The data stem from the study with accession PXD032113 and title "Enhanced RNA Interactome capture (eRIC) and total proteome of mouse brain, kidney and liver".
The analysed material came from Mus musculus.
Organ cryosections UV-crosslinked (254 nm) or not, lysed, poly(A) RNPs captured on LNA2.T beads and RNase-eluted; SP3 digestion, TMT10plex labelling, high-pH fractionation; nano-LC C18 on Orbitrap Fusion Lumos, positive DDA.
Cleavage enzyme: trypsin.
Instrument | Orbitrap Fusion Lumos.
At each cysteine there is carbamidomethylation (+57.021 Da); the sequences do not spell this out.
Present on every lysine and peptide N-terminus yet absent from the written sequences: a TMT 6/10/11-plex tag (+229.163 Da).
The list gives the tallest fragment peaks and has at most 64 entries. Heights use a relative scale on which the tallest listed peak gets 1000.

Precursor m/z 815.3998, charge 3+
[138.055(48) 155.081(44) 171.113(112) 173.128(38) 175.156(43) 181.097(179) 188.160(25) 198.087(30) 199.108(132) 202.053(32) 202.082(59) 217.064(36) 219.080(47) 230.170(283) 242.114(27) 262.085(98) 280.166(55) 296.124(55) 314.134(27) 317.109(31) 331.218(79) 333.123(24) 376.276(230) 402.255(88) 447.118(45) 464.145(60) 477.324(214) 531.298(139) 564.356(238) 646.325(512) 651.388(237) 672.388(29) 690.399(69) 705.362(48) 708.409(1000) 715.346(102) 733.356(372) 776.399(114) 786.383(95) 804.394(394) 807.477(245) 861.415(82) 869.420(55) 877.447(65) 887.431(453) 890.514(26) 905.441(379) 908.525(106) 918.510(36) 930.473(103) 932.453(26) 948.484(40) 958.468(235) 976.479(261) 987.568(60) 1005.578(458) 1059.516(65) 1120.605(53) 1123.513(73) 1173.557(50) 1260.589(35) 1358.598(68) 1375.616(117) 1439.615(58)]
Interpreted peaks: int PT-CO = 171.113 | int PT-H2O = 181.097 | int PT = 199.108 | int NS = 202.082 | int AM[Oxidation] = 219.080 | tag ion = 230.170 | int M[Oxidation]N = 262.085 | int DPT-H2O = 296.124 | int DPT = 314.134 | int NSD = 317.109 | b1 = 331.218 | int AM[Oxidation]N = 333.123 | y1 = 376.276 | b2 = 402.255 | int M[Oxidation]NSD = 464.145 | y2 = 477.324 | b3 = 531.298 | y3 = 564.356 | b4 = 646.325 | y4 = 651.388 | y5-H2O = 690.399 | a5 = 705.362 | y5 = 708.409 | b5-H2O = 715.346 | b5 = 733.356 | a6 = 776.399 | b6-H2O = 786.383 | b6 = 804.394 | y6 = 807.477 | a7 = 877.447 | b7-H2O = 887.431 | y7-H2O = 890.514 | b7 = 905.441 | y7 = 908.525 | a8 = 948.484 | b8-H2O = 958.468 | b8 = 976.479 | y8-H2O = 987.568 | y8 = 1005.578 | b9-CH4SO = 1059.516 | y9 = 1120.605 | b9 = 1123.513 | b10-CH4SO = 1173.557 | b11-CH4SO = 1260.589 | b12-CH4SO = 1375.616 | b12 = 1439.615
Likeliest peptide: TAEDSATAM[Oxidation]NSDPTVGSSTK - 0.99
Elemental formula: C93[13C]8H168N24[15N]2O41S; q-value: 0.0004; Neutral mass: 2443.178 Da